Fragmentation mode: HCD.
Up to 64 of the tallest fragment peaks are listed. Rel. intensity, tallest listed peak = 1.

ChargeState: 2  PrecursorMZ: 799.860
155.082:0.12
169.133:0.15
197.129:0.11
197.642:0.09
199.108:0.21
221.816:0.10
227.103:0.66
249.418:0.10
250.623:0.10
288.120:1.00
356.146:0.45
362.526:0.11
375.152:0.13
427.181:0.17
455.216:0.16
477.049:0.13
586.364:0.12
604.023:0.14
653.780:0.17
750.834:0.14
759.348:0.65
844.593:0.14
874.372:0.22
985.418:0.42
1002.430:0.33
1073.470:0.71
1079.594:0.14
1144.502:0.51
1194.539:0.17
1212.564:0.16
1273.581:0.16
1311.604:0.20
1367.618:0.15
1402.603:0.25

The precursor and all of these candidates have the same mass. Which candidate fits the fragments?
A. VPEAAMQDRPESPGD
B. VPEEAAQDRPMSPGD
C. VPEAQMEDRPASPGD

B, which is VPEEAAQDRPMSPGD. b and y ions with a match: 5 for A, 11 for B and 5 for C.

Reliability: 99%
Annotation:
int. PG	155.08
a2	169.13
b2	197.13
int. PE-CO	199.11
int. PE	227.10
y3	288.12
int. PEE	356.15
y4	375.15
int. PEEA	427.18
b4	455.22
y7	759.35
y8	874.37
y9	1002.43
y10	1073.47
y11	1144.50
b12	1311.60
y13	1402.60